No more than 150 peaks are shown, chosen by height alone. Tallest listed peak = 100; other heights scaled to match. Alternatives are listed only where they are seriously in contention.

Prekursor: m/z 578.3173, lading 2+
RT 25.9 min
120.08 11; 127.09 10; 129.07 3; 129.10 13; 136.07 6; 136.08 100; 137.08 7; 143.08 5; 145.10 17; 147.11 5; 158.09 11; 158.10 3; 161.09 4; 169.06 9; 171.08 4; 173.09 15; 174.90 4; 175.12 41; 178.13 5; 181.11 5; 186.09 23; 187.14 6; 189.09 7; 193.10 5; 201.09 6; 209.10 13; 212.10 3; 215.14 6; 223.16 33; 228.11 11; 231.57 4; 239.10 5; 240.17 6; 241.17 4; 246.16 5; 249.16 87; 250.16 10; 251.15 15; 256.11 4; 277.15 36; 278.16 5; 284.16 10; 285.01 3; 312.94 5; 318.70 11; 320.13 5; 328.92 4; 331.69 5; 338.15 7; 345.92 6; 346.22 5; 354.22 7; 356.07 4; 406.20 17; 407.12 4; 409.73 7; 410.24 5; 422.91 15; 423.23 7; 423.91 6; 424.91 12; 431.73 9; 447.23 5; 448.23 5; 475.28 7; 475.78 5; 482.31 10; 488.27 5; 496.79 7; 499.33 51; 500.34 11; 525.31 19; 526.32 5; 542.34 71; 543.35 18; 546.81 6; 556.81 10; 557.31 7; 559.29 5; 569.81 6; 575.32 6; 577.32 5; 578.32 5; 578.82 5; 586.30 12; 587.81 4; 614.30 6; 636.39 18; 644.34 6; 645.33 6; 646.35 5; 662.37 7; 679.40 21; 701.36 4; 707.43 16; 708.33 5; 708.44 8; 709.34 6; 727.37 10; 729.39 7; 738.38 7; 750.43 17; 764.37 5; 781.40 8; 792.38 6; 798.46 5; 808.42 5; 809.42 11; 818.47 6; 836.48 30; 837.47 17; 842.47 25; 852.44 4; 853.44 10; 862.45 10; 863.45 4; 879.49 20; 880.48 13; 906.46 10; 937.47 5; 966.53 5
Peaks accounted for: 175.12 y1, 542.34 y4, 679.40 y5, 750.43 y6, 879.49 y7, 496.79 y8^2, 277.15 b2, 406.20 b3, 614.30 b5, 158.09 y1-NH3, 525.31 y4-NH3, 662.37 y5-NH3, 331.69 y5-NH3^2, 862.45 y7-NH3, 431.73 y7-NH3^2, 488.27 y8-NH3^2, 249.16 a2, 586.30 a5, 569.81 prec-NH3^2, 578.32 prec^2, 173.09 EA-CO internal, 181.11 AH-CO internal, 201.09 EA internal, 209.10 AH internal, 320.13 EAH-H2O internal, 338.15 EAH internal, 136.08 imm. Y, 137.08 imm. Y 13C, 250.16 a2 13C, 278.16 b2 13C, 526.32 y4-NH3 13C, 543.35 y4 13C, 863.45 y7-NH3 13C
Suggested sequence: YLEAHPK(+43.01)VR, 85%
PTMs: carbamylation on K7 | Molecular formula: C52H82N16O14 | Intensity explained: 45% | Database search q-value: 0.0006 | From protein: cystathionine gamma-lyase (PTSG_08968, F2ULU1) | Protein positions: 270-278 | Neutral mass: 1154.620 Da | Residues whose order the peaks leave open: P6-V8

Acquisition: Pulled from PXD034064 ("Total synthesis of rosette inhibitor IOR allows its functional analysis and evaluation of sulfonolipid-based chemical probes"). Cleavage enzyme: trypsin.